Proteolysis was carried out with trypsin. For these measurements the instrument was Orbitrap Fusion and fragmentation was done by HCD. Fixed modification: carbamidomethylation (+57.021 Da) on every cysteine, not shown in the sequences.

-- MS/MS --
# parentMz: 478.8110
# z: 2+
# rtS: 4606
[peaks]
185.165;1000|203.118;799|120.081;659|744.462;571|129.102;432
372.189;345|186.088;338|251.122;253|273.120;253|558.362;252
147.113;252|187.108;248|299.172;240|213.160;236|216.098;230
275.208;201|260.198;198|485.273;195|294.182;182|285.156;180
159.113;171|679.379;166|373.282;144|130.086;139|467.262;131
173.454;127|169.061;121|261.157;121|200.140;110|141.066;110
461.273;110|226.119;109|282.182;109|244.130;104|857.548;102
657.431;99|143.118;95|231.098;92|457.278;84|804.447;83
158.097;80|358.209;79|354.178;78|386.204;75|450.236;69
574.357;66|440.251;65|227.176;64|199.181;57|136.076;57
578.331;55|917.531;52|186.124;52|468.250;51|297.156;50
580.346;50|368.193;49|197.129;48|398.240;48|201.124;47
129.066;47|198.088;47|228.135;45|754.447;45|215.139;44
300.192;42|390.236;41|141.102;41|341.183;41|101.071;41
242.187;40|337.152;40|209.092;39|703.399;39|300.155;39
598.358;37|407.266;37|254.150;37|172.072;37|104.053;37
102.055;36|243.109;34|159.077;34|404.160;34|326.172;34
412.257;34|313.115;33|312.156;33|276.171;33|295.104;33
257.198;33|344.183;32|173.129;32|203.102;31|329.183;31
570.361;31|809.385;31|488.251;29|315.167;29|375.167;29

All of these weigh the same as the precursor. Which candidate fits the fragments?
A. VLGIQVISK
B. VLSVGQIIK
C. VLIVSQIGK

The answer is B, VLSVGQIIK.

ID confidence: very strong, 99%
Peak identities: imm. Q 101.071, y1-H2O 129.102, y1-NH3 130.086, y1 147.113, a2 185.165, b2 213.160, internal SVG-H2O 226.119, y2-H2O 242.187, internal SVG 244.130, y2 260.198, b3-H2O 282.182, internal VGQ 285.156, internal GQI 299.172, b3 300.192, internal SVGQ 372.189, y3 373.282, internal VGQI 398.240, internal GQII 412.257, y5 558.362, y6 657.431, y7 744.462, y8 857.548
Looks chimeric with: ANTNILTEIADKK [z=3] - b2 186.088, y2 275.208, y3 390.236, y4 461.273, y5 574.357, y6 703.399, y7 804.447, y8 917.531